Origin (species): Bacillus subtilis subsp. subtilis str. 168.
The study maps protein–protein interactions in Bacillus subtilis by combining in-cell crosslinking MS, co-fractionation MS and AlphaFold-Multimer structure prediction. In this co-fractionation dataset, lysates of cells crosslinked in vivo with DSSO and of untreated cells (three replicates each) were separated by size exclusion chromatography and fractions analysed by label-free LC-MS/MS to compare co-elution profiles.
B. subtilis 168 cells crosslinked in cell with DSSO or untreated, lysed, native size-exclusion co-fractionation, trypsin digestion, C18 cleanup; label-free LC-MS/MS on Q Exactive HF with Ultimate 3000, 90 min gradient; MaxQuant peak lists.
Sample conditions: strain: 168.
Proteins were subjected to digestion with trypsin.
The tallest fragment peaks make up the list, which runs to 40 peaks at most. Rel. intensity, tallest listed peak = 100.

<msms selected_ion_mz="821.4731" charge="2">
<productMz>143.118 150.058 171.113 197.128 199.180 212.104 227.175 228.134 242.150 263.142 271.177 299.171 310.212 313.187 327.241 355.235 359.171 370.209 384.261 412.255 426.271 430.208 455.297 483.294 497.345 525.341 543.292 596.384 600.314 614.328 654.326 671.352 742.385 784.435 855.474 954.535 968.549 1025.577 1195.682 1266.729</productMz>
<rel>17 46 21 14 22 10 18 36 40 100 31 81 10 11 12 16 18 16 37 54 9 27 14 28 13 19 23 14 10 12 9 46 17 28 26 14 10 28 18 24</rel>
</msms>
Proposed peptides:
  GIGAIIAPNFALGAILM: confident
Modifications: none | Elemental formula: C77H128N18O19S | Theoretical neutral mass: 1640.9324 Da | Error: -0.4 ppm | Bond coverage: 11 of 16 | Species: Bacillus subtilis | Measured neutral mass: 1640.932 Da | Specificity: one end was not made by the enzyme
Peak labels:
143.118 → a2
150.058 → y1
171.113 → b2
199.180 → internal-II-CO
212.104 → internal-PN
227.175 → internal-II
228.134 → b3
242.150 → internal-IGA
263.142 → y2
271.177 → a4
299.171 → b4
313.187 → internal-ALGA
355.235 → internal-IGAI
359.171 → internal-PNF
384.261 → a5
412.255 → b5
430.208 → internal-APNF
497.345 → a6
525.341 → b6
543.292 → internal-PNFAL
600.314 → internal-PNFALG
954.535 → b10
1025.577 → b11
1195.682 → b13
1266.729 → b14